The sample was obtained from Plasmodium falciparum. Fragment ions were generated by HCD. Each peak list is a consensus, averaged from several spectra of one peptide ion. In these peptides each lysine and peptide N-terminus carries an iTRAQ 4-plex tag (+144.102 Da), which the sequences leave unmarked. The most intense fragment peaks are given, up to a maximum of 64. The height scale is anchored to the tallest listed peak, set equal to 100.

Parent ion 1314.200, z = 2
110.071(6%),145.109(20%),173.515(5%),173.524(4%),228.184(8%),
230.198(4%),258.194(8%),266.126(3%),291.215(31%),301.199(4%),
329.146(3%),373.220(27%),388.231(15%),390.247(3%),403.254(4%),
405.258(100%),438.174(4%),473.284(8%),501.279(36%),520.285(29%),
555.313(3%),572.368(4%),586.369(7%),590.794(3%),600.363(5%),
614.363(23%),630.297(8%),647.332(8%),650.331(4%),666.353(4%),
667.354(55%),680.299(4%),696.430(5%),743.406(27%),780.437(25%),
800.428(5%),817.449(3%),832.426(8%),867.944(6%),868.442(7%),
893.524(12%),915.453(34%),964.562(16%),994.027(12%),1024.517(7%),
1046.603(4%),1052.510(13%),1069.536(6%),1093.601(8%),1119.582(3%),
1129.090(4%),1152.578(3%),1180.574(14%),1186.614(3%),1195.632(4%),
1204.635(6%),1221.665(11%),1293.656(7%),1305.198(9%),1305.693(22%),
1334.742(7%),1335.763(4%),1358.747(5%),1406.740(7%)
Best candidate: IDQLEGDHQLIQEALIFDNK
How sure: 0.99
Formula: C111[13C]6H187N29[15N]2O37
Calculated mass: 2626.3846 Da
Bonds covered: 19 of 19
Assignments: 291.215 [y1], 405.258 [y2], 520.285 [y3], 667.354 [y4], 780.437 [y5], 893.524 [y6], 964.562 [y7], 1093.601 [y8], 1221.665 [y9], 1334.742 [y10], 258.194 [b1], 373.220 [b2], 501.279 [b3], 614.363 [b4], 743.406 [b5], 800.428 [b6], 915.453 [b7], 1052.510 [b8], 1180.574 [b9], 1293.656 [b10], 647.332 [b10++], 1406.740 [b11], 832.426 [b13++], 867.944 [b14++], 388.231 [y2-NH3], 650.331 [y4-NH3], 1204.635 [y9-NH3], 1119.582 [y18-NH3++], 230.198 [a1], 473.284 [a3], 586.369 [a4], 1024.517 [a8], 1152.578 [a9], 1305.198 [precursor-H2O++], 1305.693 [precursor-NH3++], 266.126 [internal HQ], 329.146 [internal QEA], 438.174 [internal GDHQ], 110.071 [H immonium], 145.109 [tag ion], 868.442 [b14++ isotope], 1335.763 [y10 isotope]